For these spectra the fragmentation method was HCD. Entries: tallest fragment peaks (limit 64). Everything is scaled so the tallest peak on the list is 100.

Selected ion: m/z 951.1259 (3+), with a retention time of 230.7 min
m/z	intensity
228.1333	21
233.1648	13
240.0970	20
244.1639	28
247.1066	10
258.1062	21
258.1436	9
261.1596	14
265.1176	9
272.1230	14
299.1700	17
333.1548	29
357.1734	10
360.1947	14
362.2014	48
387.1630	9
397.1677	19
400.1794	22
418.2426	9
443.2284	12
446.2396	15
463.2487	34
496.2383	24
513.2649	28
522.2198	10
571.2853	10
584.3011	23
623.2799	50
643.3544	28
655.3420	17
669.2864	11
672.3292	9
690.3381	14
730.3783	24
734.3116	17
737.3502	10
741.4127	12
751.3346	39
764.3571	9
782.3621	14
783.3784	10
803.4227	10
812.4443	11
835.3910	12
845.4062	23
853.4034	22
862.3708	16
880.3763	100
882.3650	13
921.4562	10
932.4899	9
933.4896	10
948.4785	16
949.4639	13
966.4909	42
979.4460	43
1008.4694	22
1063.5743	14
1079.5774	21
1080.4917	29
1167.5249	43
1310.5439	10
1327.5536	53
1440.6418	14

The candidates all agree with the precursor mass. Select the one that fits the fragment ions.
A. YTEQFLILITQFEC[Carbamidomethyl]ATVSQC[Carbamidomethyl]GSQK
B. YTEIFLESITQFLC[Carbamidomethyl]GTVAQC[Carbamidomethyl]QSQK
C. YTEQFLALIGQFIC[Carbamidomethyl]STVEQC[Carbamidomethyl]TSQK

Best fit: C

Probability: 0.99
Peaks accounted for: 880.38 y_7, 1327.55 y_11, 623.28 y_5, 362.20 y_3, 979.45 y_8, 1167.52 y_10, 966.49 b_8, 751.33 y_6, 463.25 y_4, 1080.49 y_9, 333.15 internal GQF, 853.40 b_7, 258.11 internal EQ, 1079.58 b_9, 240.10 internal EQ-H2O, 299.17 internal IGQ, 734.31 y_6-NH3, 948.48 b_8-H2O, 862.37 y_7-H2O, 446.24 internal IGQF, 1440.64 y_12, 782.36 b_6, 261.16 internal FL, 233.16 internal FL-CO, 949.46 b_8-NH3, 835.39 b_7-H2O, 669.29 b_5, 1310.54 y_11-NH3, 357.17 internal VEQ, 247.11 b_2-H2O, 522.22 b_4, 764.36 b_6-H2O, 265.12 b_2, 258.14 y_2-NH3